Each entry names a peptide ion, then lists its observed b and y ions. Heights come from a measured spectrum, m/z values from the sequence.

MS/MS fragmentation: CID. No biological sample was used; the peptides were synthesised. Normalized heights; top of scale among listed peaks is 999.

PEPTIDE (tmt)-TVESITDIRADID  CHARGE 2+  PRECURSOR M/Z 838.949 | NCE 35
331.218=30 (b1)
430.286=30 (b2)
516.272=10 (y9²⁺)
559.329=90 (b3)
559.788=30 (y10²⁺)
589.294=30 (y5)
622.856=80 (b9²⁺)
624.309=20 (y11²⁺)
646.361=60 (b4)
658.375=50 (b10²⁺)
673.844=20 (y12²⁺)
702.378=899 (y6)
715.888=509 (b11²⁺)
759.445=80 (b5)
772.430=200 (b12²⁺)
817.405=110 (y7)
860.493=30 (b6)
918.453=30 (y8)
975.520=999 (b7)
1031.537=20 (y9)
1088.604=40 (b8)
1118.569=70 (y10)
1247.611=40 (y11)
1346.680=30 (y12)

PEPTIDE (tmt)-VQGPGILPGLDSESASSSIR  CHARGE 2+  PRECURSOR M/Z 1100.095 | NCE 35
329.239=70 (b1)
375.235=10 (y3)
457.297=170 (b2)
514.319=160 (b3)
549.299=50 (y5)
611.371=20 (b4)
620.336=20 (y6)
653.318=30 (y13²⁺)
668.393=130 (b5)
707.368=200 (y7)
781.477=539 (b6)
894.561=879 (b7)
923.443=999 (y9)
935.979=10 (y19²⁺)
991.614=20 (b8)
1038.470=90 (y10)
1151.554=30 (y11)
1161.719=50 (b10)
1208.575=110 (y12)
1276.746=519 (b11)
1305.628=929 (y13)
1363.778=10 (b12)
1418.712=310 (y14)
1492.821=90 (b13)
1531.796=50 (y15)
1579.853=20 (b14)
1588.818=20 (y16)
1650.890=30 (b15)
1685.870=230 (y17)
1737.922=30 (b16)
1742.892=230 (y18)
1824.954=30 (b17)
1870.950=90 (y19)

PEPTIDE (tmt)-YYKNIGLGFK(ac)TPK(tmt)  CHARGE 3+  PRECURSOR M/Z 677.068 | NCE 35
237.168=10 (y2²⁺)
342.700=10 (b3²⁺)
372.744=30 (y4²⁺)
376.276=230 (y1)
399.721=20 (b4²⁺)
446.279=60 (y5²⁺)
456.263=40 (b5²⁺)
473.328=999 (y2)
474.789=290 (y6²⁺)
484.774=20 (b6²⁺)
531.331=40 (y7²⁺)
541.316=120 (b7²⁺)
556.297=70 (b2)
559.842=60 (y8²⁺)
569.827=70 (b8²⁺)
574.376=529 (y3)
616.384=60 (y9²⁺)
643.361=170 (b9²⁺)
684.392=60 (b3)
728.414=410 (b10²⁺)
737.453=10 (y11²⁺)
744.482=260 (y4)
778.937=599 (b11²⁺)
798.435=40 (b4)
818.985=30 (y12²⁺)
827.464=40 (b12²⁺)
891.550=90 (y5)
911.519=110 (b5)
948.572=150 (y6)
968.540=60 (b6)
1061.656=10 (y7)
1081.624=140 (b7)
1118.677=50 (y8)
1138.646=60 (b8)
1285.714=40 (b9)

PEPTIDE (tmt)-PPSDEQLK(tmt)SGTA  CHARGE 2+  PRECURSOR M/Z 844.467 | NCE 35
511.308=32 (b3)
626.335=999 (b4)
632.833=16 (y10²⁺)
677.393=564 (b8²⁺)
681.359=32 (y11²⁺)
692.414=129 (y5)
720.909=306 (b9²⁺)
749.419=306 (b10²⁺)
755.377=419 (b5)
799.943=596 (b11²⁺)
805.498=145 (y6)
883.436=113 (b6)
933.557=145 (y7)
996.520=97 (b7)
1062.599=806 (y8)
1177.626=48 (y9)
1264.658=48 (y10)
1361.711=226 (y11)
1440.810=32 (b9)